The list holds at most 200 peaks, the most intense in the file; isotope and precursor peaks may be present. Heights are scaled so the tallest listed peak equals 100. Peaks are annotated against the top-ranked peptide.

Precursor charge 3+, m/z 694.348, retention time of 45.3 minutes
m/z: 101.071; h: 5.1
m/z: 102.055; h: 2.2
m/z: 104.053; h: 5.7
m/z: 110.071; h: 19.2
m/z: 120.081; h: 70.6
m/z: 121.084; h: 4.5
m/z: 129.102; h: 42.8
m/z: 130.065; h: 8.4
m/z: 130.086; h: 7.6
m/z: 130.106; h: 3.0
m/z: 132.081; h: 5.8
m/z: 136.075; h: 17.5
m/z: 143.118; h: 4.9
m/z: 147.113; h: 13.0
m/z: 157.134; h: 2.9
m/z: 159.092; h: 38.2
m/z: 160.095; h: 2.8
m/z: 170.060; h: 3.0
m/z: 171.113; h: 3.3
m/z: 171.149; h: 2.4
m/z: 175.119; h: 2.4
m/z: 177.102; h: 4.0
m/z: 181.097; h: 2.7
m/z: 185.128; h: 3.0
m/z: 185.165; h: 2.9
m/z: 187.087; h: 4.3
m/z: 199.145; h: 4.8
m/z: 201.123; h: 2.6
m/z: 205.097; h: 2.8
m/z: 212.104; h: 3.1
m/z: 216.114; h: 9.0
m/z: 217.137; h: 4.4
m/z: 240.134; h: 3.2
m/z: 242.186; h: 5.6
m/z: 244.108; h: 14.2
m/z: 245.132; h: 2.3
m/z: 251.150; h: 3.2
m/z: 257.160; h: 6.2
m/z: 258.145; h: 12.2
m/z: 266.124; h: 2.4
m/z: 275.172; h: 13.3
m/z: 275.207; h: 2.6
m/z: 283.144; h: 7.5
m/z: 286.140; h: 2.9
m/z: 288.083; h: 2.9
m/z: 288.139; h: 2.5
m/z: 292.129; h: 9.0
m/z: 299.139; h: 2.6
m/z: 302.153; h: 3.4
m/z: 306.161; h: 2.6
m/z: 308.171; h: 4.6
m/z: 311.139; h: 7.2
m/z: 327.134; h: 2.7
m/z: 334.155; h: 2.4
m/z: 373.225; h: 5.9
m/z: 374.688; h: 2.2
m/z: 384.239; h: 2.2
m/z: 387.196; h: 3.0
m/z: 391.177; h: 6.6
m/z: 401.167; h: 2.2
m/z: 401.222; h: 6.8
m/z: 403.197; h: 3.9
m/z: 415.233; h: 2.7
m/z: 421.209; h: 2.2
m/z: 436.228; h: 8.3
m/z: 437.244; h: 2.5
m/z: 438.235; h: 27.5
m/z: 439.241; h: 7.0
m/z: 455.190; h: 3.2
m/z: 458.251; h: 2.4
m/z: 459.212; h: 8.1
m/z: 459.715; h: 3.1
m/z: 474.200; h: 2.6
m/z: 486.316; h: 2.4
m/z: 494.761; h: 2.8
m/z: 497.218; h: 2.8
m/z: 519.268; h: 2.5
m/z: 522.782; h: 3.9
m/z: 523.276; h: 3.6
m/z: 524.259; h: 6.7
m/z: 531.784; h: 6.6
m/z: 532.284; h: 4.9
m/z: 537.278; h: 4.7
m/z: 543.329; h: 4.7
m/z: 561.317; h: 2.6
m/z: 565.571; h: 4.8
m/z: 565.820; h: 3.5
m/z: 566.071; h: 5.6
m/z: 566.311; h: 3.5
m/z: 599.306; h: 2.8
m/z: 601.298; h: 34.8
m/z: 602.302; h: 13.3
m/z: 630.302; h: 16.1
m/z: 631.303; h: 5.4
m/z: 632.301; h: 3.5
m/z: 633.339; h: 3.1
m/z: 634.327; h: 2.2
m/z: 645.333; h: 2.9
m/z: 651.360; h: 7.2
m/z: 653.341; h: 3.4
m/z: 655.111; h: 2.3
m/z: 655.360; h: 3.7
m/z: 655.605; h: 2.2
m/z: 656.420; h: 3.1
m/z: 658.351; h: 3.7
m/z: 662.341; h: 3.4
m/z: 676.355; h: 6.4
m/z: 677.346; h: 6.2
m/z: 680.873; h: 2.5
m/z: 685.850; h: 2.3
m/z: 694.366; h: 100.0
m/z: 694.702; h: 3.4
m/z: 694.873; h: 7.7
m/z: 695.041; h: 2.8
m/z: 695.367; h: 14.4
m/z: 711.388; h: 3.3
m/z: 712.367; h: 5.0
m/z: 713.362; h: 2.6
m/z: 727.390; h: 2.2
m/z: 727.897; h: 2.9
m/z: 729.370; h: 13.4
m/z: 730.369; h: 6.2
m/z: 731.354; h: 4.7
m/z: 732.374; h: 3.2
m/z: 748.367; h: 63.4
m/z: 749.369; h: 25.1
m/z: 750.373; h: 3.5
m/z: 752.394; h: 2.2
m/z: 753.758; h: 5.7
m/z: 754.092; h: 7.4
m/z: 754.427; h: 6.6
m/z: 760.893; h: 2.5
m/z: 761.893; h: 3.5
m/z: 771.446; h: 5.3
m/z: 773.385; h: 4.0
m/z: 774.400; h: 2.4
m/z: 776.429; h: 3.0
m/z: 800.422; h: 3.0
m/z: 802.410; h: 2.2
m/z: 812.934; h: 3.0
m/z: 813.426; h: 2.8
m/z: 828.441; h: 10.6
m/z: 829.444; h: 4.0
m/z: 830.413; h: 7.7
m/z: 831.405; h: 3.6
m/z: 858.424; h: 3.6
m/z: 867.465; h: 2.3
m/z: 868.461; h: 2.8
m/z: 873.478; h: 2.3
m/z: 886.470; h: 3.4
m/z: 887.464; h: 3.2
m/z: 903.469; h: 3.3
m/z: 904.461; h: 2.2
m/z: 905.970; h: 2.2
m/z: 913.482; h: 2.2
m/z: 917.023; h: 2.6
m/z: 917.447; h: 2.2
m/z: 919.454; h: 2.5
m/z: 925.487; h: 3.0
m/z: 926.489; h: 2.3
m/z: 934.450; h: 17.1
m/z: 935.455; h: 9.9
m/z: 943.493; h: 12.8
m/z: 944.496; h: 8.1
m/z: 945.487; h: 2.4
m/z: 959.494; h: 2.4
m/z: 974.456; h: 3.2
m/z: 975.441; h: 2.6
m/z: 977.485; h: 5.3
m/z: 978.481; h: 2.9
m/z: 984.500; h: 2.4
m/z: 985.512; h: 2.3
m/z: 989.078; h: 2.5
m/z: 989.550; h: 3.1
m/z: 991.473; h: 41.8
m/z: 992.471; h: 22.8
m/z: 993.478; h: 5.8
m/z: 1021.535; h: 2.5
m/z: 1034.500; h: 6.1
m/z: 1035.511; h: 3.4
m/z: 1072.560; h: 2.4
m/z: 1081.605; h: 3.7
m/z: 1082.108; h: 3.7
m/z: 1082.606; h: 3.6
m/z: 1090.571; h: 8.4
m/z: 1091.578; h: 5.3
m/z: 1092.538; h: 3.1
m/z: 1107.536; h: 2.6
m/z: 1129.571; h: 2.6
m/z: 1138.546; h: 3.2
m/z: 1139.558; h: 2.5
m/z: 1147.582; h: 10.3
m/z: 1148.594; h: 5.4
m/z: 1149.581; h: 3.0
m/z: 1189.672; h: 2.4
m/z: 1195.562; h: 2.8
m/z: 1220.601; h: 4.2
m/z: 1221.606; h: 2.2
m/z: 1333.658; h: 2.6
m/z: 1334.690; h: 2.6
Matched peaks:
ion	m/z
y1 +K	147.113
y2 +Q	275.172
y3 +Y	438.235
y4 +Y	601.298
y5 +F	748.367
y5++	374.688
y6 +W	934.450
y7 +G	991.473
y8 +F	1138.546
y9 +G	1195.562
b2 +IK	242.186
b3 +M	373.225
b4 +L	486.316
b5 +G	543.329
b6 +L	656.420
b7 +D	771.446
b8 +D	886.470
b9 +G	943.493
b10 +F	1090.571
b11 +G	1147.582
b12 +W	1333.658
y1-H2O	129.102
y1-NH3	130.086
y2-H2O	257.160
y2-NH3	258.145
y3-NH3	421.209
y6-NH3++	459.212
b8-H2O	868.461
b9-H2O	925.487
b10-H2O	1072.560
b11-H2O	1129.571
int(LG-CO)	143.118
int(LG)	171.113
int(GF-CO)	177.102
int(GF)	205.097
int(GW-CO)	216.114
int(ML-CO)	217.137
int(GW)	244.108
int(ML)	245.132
int(FY-CO)	283.144
int(GLD)	286.140
int(DDG)	288.083
int(YQ)	292.129
int(YY-CO)	299.139
int(MLG)	302.153
int(WF-CO)	306.161
int(FY)	311.139
int(YY)	327.134
int(WF)	334.155
int(FGW)	391.177
int(GLDD)	401.167
int(YYQ)	455.190
int(FYY)	474.200
int(WFY)	497.218
imm. Q	101.071
imm. M	104.053
imm. F	120.081
imm. Y	136.075
imm. W	159.092
imm. F isotope	121.084
y1-H2O isotope	130.106
imm. W isotope	160.095
y3 isotope	439.241
y6-NH3++ isotope	459.715
y4 isotope	602.302
y5 isotope	749.369
y5 2nd isotope	750.373
b9-H2O isotope	926.489
y6 isotope	935.455
b9 isotope	944.496
y7 isotope	992.471
y7 2nd isotope	993.478
b10 isotope	1091.578
y8 isotope	1139.558
b11 isotope	1148.594
Top hit: IKMLGLDDGFGWFYYQK
Confidence: 99%
Alternative assignments: -
Modified residues: none
Intensity explained: 55%
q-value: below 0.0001
Source protein: Tetratricopeptide TPR_2 repeat protein (Amuc_0544, B2UP12)
Position in protein: 66-82
Taxon: Akkermansia muciniphila
Order not shown by the fragments: I1-K2

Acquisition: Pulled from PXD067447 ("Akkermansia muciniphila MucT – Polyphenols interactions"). Sampled organism(s): Akkermansia muciniphila ATCC BAA-835. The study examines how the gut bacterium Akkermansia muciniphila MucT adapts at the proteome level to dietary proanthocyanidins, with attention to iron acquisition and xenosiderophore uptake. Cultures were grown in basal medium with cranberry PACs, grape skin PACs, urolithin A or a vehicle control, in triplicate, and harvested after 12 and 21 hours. Proteolysis: trypsin. Instrument: Orbitrap Exploris 480, HCD.